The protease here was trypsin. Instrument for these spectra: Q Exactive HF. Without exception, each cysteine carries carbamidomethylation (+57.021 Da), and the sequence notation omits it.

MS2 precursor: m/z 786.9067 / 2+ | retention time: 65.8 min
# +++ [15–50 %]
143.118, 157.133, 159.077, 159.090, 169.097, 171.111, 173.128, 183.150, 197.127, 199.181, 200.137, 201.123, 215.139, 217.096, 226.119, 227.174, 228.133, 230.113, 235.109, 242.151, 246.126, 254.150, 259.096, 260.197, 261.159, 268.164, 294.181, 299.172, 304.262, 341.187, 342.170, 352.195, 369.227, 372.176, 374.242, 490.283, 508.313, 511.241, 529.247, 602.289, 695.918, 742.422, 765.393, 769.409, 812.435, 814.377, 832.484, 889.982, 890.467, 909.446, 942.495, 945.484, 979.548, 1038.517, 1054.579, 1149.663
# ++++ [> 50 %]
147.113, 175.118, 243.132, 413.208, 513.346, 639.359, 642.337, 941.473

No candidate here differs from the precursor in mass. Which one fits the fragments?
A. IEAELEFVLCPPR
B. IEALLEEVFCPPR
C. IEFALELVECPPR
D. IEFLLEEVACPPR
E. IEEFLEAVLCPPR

IEEFLEAVLCPPR, listed as E. Matched b and y ions: 5 for A, 4 for B, 4 for C, 4 for D and 9 for E.

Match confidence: near certain, 99%
Peak assignments:
y1 175.12
a2 215.14
b2 243.13
y3-NH3 352.20
y3 369.23
b3 372.18
y4-H2O 511.24
y4 529.25
y5 642.34
y7 812.44
y8 941.47
y9 1054.58